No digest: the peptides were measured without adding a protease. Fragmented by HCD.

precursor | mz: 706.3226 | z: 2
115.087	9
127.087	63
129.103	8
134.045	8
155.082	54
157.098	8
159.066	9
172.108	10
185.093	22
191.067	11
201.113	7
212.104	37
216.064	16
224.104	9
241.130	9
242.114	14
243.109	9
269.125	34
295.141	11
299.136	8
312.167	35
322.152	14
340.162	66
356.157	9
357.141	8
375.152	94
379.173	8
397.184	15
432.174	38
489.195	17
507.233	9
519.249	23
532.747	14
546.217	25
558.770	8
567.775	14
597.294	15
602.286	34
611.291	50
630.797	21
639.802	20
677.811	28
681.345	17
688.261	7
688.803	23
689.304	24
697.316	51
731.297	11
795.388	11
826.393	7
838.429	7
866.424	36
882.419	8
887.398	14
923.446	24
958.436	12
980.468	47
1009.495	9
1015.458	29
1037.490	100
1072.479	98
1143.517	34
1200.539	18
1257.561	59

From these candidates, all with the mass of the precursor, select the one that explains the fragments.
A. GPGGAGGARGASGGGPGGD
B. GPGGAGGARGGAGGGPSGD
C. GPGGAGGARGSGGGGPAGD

The answer is B. Matched ions (b and y): 19 for A, 30 for B and 20 for C.

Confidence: 0.99
Fragment annotation: b15 = 1037.490 | y14 = 1072.479 | y4 = 375.152 | b5 = 340.162 | a2 = 127.087 | y17 = 1257.561 | b2 = 155.082 | prec-H2O++ = 697.316 | b17++ = 611.291 | b14 = 980.468 | y5 = 432.174 | b3 = 212.104 | b12 = 866.424 | a5 = 312.167 | b17-H2O++ = 602.286 | b4 = 269.125 | y15 = 1143.517 | y13 = 1015.458 | y18++ = 677.811 | y7 = 546.217 | b13 = 923.446 | b15++ = 519.249 | int. PS = 185.093 | b18-H2O++ = 630.797 | b18++ = 639.802 | y16 = 1200.539 | b9 = 681.345 | y6 = 489.195 | b6 = 397.184 | y11 = 887.398 | b5-H2O = 322.152 | int. GPS = 242.114 | b16++ = 567.775 | y12 = 958.436 | b11 = 795.388 | y10 = 731.297 | y2 = 191.067 | int. GPS-H2O = 224.104 | a4 = 241.130 | a15 = 1009.495 | int. GGAG = 243.109 | b8-H2O = 507.233 | b6-H2O = 379.173 | int. PS-CO = 157.098 | int. GGPS = 299.136 | y1 = 134.045 | b16-H2O++ = 558.770 | y4-H2O = 357.141 | a12 = 838.429